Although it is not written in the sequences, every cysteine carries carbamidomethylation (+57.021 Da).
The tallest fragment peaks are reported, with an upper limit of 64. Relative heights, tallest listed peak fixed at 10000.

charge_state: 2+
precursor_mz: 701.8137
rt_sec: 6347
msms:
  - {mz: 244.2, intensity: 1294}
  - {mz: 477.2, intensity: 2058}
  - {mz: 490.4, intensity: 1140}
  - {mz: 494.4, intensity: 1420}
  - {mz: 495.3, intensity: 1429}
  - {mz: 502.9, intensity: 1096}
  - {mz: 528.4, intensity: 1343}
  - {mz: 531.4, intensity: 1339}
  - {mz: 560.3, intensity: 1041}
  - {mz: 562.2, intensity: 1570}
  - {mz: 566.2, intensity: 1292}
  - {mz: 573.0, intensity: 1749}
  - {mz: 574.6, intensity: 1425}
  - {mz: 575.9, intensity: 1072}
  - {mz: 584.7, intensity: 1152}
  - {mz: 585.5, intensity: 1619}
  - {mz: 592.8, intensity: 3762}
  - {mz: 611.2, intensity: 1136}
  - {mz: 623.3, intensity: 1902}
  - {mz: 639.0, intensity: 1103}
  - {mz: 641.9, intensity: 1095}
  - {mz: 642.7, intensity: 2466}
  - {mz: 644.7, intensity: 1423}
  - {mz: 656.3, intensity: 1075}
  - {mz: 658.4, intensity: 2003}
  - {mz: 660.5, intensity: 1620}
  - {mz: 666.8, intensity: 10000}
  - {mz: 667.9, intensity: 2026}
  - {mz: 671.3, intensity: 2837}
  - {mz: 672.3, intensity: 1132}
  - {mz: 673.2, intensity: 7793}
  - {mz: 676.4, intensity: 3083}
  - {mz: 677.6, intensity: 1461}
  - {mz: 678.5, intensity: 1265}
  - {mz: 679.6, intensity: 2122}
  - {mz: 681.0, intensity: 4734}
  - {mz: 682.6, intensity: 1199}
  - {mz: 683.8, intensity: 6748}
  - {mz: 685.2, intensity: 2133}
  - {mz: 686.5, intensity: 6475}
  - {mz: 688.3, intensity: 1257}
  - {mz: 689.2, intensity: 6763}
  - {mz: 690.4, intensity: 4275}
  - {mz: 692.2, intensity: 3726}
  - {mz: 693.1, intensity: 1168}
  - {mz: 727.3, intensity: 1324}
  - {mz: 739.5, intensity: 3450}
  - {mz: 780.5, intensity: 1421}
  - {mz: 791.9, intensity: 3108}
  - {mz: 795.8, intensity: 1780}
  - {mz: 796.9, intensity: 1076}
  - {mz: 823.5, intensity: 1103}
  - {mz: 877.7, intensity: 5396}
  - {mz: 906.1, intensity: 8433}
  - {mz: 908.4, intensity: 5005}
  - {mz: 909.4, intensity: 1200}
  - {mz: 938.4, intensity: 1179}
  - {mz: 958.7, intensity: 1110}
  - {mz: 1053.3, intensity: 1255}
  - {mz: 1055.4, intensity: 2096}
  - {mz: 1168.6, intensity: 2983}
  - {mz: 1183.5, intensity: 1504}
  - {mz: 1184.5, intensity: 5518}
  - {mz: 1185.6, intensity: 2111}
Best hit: TVMDDFAQFLDT, 0.85
Molecular formula: C62H91N13O22S | Precursor error: +0.4 ppm | Share of listed intensity explained: 13% | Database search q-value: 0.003 | Source protein: Albumin (Alb, P07724) | Protein's organism: Mus musculus | Observed mass: 1401.613 Da | Order not fixed by the main ion series: T1-D5, F6-A7, D11-T12
Labelled peaks: [(477.2, "y4-H2O"), (495.3, "y4"), (562.2, "b5"), (623.3, "y5"), (780.5, "b7"), (908.4, "b8"), (909.4, "b8 M+1"), (938.4, "y8-H2O"), (1055.4, "b9"), (1168.6, "b10")]

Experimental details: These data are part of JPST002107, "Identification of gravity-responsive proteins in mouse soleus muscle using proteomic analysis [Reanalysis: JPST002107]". Origin (species): Mus musculus. Proteolytic enzyme: trypsin. Fragmentation was carried out by CID, with LTQ Orbitrap Elite as the instrument. Expect fragment mass errors of up to 0.5 m/z.